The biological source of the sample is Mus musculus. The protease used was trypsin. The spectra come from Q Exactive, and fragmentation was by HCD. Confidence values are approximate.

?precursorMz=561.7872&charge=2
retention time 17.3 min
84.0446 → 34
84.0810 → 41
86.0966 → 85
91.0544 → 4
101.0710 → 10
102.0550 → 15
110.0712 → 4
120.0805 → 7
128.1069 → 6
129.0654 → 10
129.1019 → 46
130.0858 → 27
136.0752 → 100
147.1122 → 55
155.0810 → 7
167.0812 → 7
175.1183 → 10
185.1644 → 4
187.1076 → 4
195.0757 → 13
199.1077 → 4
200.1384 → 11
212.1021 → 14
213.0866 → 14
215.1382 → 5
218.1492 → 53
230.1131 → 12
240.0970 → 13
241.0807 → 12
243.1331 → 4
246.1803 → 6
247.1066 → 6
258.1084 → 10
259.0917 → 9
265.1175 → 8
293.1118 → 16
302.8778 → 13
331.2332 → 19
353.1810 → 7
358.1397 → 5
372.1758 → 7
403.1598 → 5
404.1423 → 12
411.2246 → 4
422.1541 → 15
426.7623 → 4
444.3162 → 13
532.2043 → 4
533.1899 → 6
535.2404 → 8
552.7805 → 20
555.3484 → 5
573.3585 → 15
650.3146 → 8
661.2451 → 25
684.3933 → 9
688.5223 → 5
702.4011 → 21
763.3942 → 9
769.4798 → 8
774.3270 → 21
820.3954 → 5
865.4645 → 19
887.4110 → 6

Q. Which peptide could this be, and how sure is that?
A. QEYEQ[+0.9840]LIAK [0.99]

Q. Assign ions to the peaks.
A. 147.1122 y1+, 218.1492 y2+, 331.2332 y3+, 444.3162 y4+, 573.3585 y5+, 702.4011 y6+, 865.4645 y7+, 258.1084 b2+, 129.1019 y1-H2O+, 130.0858 y1-NH3+, 200.1384 y2-H2O+, 684.3933 y6-H2O+, 240.0970 b2-H2O+, 241.0807 b2-NH3+, 403.1598 b3-H2O+, 404.1423 b3-NH3+, 532.2043 b4-H2O+, 533.1899 b4-NH3+, 661.2451 b5-H2O+, 774.3270 b6-H2O+, 887.4110 b7-H2O+, 101.0710 a1+, 230.1131 a2+, 552.7805 prec-H2O++, 215.1382 internal Q[+0.9840]L-CO, 243.1331 internal Q[+0.9840]L, 259.0917 internal EQ[+0.9840], 265.1175 internal EY-CO, 293.1118 internal EY, 372.1758 internal EQ[+0.9840]L, 422.1541 internal EYE, 535.2404 internal YEQ[+0.9840]L, 84.0446 imm(E-H2O), 84.0810 imm(K-NH3), 86.0966 imm(L/I), 102.0550 imm(E), 136.0752 imm(Y)

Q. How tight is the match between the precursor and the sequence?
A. Compared with the calculated m/z (561.7875), the error amounts to -0.5 ppm.

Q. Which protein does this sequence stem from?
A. Keratin, type I cytoskeletal 9 (KRT9, P35527, Homo sapiens), residues 328 to 336.